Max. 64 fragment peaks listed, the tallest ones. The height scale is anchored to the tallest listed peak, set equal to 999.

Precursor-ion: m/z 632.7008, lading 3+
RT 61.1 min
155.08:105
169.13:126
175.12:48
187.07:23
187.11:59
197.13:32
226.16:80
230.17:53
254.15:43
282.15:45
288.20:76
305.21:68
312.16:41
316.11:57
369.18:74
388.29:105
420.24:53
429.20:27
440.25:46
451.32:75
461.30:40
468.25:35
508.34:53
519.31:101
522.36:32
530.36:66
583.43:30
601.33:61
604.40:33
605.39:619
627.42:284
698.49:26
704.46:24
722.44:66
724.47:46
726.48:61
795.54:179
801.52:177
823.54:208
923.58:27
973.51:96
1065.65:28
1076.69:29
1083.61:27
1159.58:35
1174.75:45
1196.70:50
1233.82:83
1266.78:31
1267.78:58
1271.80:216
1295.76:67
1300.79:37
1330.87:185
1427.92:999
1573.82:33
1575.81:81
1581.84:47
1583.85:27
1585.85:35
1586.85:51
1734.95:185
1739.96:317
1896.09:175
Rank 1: [+304.2071]-K[+304.2071]ADC[+57.0215]LVPSEIR
Match confidence: 90%
Mods: a TMTpro tag on the N-terminus, a TMTpro tag on K1 and carbamidomethylation on C4
Monoisotopic mass: 1895.0796 Da
Precursor mass error: +0.5 ppm
Intensity explained: 12%
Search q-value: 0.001
Measured neutral mass: 1895.081 Da
Residues whose order the peaks leave open: A2-D3, P7-E9
Peak identities:
155.08:105 = unknown
169.13:126 = unknown
175.12:48 = y1
187.07:23 = unknown
187.11:59 = unknown
197.13:32 = unknown
226.16:80 = unknown
230.17:53 = unknown
254.15:43 = unknown
282.15:45 = unknown
288.20:76 = y2
305.21:68 = tag ion
312.16:41 = unknown
316.11:57 = unknown
369.18:74 = unknown
388.29:105 = unknown
420.24:53 = unknown
429.20:27 = unknown
440.25:46 = unknown
451.32:75 = unknown
461.30:40 = unknown
468.25:35 = unknown
508.34:53 = unknown
519.31:101 = unknown
522.36:32 = unknown
530.36:66 = unknown
583.43:30 = unknown
601.33:61 = y5
604.40:33 = unknown
605.39:619 = unknown
627.42:284 = unknown
698.49:26 = unknown
704.46:24 = unknown
722.44:66 = unknown
724.47:46 = unknown
726.48:61 = unknown
795.54:179 = unknown
801.52:177 = unknown
823.54:208 = unknown
923.58:27 = b3
973.51:96 = y8
1065.65:28 = unknown
1076.69:29 = unknown
1083.61:27 = b4
1159.58:35 = y10
1174.75:45 = unknown
1196.70:50 = b5
1233.82:83 = unknown
1266.78:31 = unknown
1267.78:58 = unknown
1271.80:216 = unknown
1295.76:67 = b6
1300.79:37 = unknown
1330.87:185 = unknown
1427.92:999 = unknown
1573.82:33 = unknown
1575.81:81 = unknown
1581.84:47 = unknown
1583.85:27 = unknown
1585.85:35 = unknown
1586.85:51 = unknown
1734.95:185 = unknown
1739.96:317 = unknown
1896.09:175 = prec

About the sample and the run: Sample origin: Rattus norvegicus. Recorded for this sample: material: hippocampus; time: young adult (8 weeks old at start); tmt mix: ethanol gavage and water gavage rats; fraction: 5. Enzymatic digestion was performed using trypsin. The instrument was Q Exactive HF.